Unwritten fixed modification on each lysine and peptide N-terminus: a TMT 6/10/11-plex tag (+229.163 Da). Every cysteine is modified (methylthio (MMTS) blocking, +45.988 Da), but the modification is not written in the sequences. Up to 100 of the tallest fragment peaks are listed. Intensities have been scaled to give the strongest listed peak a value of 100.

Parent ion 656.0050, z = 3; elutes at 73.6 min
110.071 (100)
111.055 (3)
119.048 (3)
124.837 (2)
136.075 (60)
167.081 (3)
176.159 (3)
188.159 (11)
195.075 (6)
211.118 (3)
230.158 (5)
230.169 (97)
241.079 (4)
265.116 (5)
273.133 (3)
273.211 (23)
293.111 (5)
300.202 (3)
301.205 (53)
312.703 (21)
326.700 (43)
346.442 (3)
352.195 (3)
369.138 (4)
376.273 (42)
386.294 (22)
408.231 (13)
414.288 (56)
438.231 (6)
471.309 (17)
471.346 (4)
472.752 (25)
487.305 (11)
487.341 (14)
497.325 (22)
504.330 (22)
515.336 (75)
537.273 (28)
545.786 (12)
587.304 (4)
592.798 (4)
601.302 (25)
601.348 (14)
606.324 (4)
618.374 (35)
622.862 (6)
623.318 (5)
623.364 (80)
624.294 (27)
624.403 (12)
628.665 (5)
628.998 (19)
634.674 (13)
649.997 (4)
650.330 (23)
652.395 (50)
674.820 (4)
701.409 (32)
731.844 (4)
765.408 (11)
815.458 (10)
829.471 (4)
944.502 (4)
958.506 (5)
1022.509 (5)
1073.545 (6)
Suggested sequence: AITHYEEQM[+15.9949]NQK
Certainty: 0.99
Close rivals: none
Calculated monoisotopic mass: 1965.0032 Da
Mass error: -5.1 ppm
Matched intensity: 78%
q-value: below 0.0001
Ion assignments:
110.071 → immonium H
136.075 → immonium Y
230.169 → whole tag
265.116 → YE-CO internal
273.211 → a1
293.111 → YE internal
301.205 → b1
326.700 → b4++
352.195 → ITH internal
376.273 → y1
386.294 → a2
408.231 → b5++
414.288 → b2
472.752 → b6++
487.305 → y2-NH3
487.341 → a3
497.325 → b3-H2O
504.330 → y2
515.336 → b3
537.273 → b7++
601.302 → b8++
601.348 → y3-NH3
618.374 → y3
624.403 → a4
634.674 → prec-CH4SO+++
649.997 → prec-H2O+++
650.330 → prec-NH3+++
652.395 → b4
674.820 → b9++
701.409 → y4-CH4SO
731.844 → b10++
765.408 → y4
815.458 → b5
829.471 → y5-CH4SO
944.502 → b6
958.506 → y6-CH4SO
1022.509 → y6
1073.545 → b7

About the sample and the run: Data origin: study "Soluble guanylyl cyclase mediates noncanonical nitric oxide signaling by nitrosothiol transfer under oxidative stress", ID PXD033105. Species in the dataset: Mus musculus and Rattus norvegicus. The sample was digested using trypsin. Mass spectrometer: Q Exactive HF.